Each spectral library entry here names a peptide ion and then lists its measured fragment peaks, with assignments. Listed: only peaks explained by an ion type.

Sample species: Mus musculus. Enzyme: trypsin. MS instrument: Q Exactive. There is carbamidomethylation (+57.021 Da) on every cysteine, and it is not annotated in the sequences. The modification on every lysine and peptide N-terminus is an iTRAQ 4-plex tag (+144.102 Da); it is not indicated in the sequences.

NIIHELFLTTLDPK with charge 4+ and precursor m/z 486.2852
102.055 1 immonium E
110.071 6 immonium H
120.081 9 immonium F
145.108 7 whole tag
187.144 7 internal LT-CO
194.638 22 y2²⁺
197.128 2 internal LT-H2O
201.123 2 internal LD-CO
215.139 4 internal LT
229.118 3 internal LD
233.165 5 internal LF-CO
243.134 1 internal EL
252.151 1 y3²⁺
259.152 5 b1
261.160 2 internal LF
267.109 2 internal HE
291.215 40 y1
311.693 20 b4²⁺
330.166 2 internal TLD
344.241 2 a2
362.183 2 internal IHE-H2O
370.256 3 y2-H2O
372.236 12 b2
376.214 83 b5²⁺
380.193 2 internal IHE
388.267 100 y2
423.752 1 b6-H2O²⁺
432.757 72 b6²⁺
457.326 2 a3
503.295 2 y3
506.291 26 b7²⁺
527.260 1 internal HELF
562.833 3 b8²⁺
594.386 3 a4
604.352 9 b9-H2O²⁺
622.380 9 b4
751.423 16 b5
864.507 10 b6
1011.575 4 b7
Conf.: secure, 99%

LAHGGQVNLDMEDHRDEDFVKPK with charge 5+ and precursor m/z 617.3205
101.071 13 immonium Q
110.071 60 immonium H
120.081 10 immonium F
145.108 38 whole tag
233.648 33 b3²⁺
258.194 10 b1
262.159 25 b4²⁺
290.669 25 b5²⁺
291.215 65 y1
329.230 14 b2
330.736 12 y3²⁺
354.699 55 b6²⁺
370.257 12 y2-H2O
388.267 100 y2
404.233 8 b7²⁺
438.294 15 a3
453.804 41 y5²⁺
461.254 9 b8²⁺
466.289 15 b3
520.291 33 y10³⁺
580.331 24 b5
645.323 10 y13³⁺
660.467 8 y3
708.390 27 b6
779.934 16 y10²⁺
Conf.: secure, 99%